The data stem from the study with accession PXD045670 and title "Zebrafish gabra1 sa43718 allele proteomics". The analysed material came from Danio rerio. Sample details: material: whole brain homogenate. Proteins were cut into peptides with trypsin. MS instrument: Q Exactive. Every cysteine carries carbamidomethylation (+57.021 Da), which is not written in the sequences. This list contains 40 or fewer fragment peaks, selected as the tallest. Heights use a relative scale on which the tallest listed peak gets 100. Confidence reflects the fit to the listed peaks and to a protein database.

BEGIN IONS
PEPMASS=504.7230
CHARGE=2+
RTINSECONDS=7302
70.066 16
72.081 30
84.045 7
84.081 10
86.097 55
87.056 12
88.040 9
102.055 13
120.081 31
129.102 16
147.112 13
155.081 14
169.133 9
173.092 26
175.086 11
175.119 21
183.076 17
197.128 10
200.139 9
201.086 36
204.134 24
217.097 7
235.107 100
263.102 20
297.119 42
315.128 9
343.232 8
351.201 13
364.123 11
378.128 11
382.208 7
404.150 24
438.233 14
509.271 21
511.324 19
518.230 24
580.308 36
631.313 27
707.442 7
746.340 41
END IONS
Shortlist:
1. DFDLNNDR [0.99]
Modified residues: none | Elemental formula: C41H61N13O17 | Theoretical neutral mass: 1007.4308 Da | Error: +0.6 ppm | Share of listed intensity explained: 42% | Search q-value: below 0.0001 | From protein: Calumenin-A (calua, Q6IQP3) | Protein positions: 115-122 | Neutral mass: 1007.431 Da | Order not fixed by the main ion series: D1-F2, N5-D7
Ions assigned:
- 175.12: y1
- 518.23: y4
- 631.31: y5
- 746.34: y6
- 263.10: b2
- 378.13: b3
- 88.04: a1
- 235.11: a2
- 86.10: immonium L/I
- 87.06: immonium N
- 120.08: immonium F
Likely co-fragmented peptide: EANLAASFGK [z=2] - y1 147.11, b2 201.09, y2 204.13, b3 315.13, y3 351.20, y4 438.23, y5 509.27, y6 580.31